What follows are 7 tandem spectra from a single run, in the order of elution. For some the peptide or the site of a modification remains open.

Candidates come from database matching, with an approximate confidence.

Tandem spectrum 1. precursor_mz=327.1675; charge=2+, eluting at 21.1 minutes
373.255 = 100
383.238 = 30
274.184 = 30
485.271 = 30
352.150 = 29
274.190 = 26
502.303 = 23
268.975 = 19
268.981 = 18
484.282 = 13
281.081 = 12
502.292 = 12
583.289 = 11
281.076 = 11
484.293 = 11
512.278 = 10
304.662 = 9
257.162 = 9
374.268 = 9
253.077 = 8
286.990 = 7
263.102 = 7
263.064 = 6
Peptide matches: not identified
Measured neutral mass: 652.320 Da

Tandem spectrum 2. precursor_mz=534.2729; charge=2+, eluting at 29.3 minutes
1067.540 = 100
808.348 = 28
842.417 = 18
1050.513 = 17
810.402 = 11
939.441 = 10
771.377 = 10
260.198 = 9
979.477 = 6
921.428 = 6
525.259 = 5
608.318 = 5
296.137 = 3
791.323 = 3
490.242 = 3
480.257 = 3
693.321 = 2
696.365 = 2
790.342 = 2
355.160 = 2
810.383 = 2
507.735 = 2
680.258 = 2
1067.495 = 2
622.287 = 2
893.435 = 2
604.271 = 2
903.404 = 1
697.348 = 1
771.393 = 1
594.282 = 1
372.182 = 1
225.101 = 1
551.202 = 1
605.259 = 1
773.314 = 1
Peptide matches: no peptide assigned
Measured neutral mass: 1066.531 Da

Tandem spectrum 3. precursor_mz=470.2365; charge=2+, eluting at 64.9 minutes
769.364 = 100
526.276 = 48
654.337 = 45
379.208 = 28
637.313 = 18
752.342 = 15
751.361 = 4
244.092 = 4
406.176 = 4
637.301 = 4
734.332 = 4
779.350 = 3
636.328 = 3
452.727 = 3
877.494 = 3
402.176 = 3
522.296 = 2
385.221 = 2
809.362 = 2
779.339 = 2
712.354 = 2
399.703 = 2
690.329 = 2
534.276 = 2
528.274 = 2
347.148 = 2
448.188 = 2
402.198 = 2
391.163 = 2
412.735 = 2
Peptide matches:
1. GLDQFFGR - 0.90
Modified residues: none
Chemical formula: C43H62N12O12
Precursor error: -2.7 ppm
Backbone bonds with an ion: 4 of 7
Measured neutral mass: 938.458 Da
Ion assignments: y3 +FGR (379.21) | y4 +F (526.28) | y5 +Q (654.34) | y6 +D (769.36) | y5-NH3 (637.31) | y6-H2O (751.36) | y6-NH3 (752.34) | b6-H2O (690.33) | internal DQ (244.09) | internal DQF (391.16)

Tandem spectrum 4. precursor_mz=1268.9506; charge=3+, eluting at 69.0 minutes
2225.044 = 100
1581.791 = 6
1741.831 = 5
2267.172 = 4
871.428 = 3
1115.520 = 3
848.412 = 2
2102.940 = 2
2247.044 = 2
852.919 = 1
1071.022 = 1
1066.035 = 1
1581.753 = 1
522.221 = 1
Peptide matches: not identified
Measured neutral mass: 3803.830 Da

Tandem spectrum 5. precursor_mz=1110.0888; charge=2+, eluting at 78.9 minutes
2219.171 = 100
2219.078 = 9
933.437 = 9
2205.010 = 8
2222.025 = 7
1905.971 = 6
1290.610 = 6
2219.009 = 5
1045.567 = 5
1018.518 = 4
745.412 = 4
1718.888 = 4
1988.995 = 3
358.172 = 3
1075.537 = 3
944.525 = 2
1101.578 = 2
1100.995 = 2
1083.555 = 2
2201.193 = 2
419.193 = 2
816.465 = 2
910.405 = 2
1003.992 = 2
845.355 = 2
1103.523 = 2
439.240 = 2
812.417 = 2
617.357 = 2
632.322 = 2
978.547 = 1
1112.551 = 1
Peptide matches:
1. LVTGLFDNSAGVTQAQSLEIR - 0.90
Modified residues: none
Chemical formula: C96H159N27O33
Precursor error: +1.7 ppm
Backbone bonds with an ion: 9 of 20
Measured neutral mass: 2218.163 Da
Ion assignments: y5 (617.36) | y6 +Q (745.41) | y7 +A (816.47) | y8 +Q (944.53) | y9 +T (1045.57) | y18 (1905.97) | y19^2+ +T (1003.99) | b10 (1018.52) | b11 +G (1075.54) | y19-H2O (1989.00) | p-NH3^2+ (1101.58) | p (2219.17)

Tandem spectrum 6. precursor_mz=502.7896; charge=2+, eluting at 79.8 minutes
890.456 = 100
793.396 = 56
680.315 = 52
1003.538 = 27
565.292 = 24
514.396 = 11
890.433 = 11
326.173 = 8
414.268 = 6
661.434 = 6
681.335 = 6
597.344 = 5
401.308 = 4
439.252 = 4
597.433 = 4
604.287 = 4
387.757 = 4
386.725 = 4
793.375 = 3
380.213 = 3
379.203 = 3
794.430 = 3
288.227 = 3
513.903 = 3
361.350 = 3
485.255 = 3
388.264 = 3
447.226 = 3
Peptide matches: no confident match
Measured neutral mass: 1003.565 Da
Some peaks fit a peptide that may have been co-isolated: LPLDWFGR/2 at m/z 502.27, with b4 (439.25) | y4 (565.29) | y5 (680.32) | y6 (793.40) | y7 (890.46)

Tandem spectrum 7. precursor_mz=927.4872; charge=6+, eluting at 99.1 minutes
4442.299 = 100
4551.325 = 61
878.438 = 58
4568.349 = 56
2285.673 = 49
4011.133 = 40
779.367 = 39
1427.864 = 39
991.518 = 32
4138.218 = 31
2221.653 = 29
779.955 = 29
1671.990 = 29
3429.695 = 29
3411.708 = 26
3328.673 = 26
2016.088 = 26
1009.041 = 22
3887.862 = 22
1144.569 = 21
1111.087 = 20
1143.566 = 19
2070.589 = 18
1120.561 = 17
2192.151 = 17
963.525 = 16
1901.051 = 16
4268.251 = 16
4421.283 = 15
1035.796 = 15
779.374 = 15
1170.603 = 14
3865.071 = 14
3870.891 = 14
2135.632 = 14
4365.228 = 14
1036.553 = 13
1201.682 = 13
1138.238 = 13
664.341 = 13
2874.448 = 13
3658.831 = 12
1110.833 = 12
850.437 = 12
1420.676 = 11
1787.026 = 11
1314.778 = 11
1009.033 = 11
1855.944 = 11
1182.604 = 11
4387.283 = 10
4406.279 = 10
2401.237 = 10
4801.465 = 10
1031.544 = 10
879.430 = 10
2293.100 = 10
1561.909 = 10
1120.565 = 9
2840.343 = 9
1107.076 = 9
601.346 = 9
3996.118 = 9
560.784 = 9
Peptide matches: unassigned
Measured neutral mass: 5558.880 Da

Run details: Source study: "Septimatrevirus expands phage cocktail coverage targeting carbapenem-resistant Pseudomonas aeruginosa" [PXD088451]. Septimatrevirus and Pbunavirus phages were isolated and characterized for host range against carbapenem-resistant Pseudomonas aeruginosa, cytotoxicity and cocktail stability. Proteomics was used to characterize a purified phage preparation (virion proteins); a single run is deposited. Proteins were proteolysed with trypsin. For these measurements the instrument was timsTOF HT.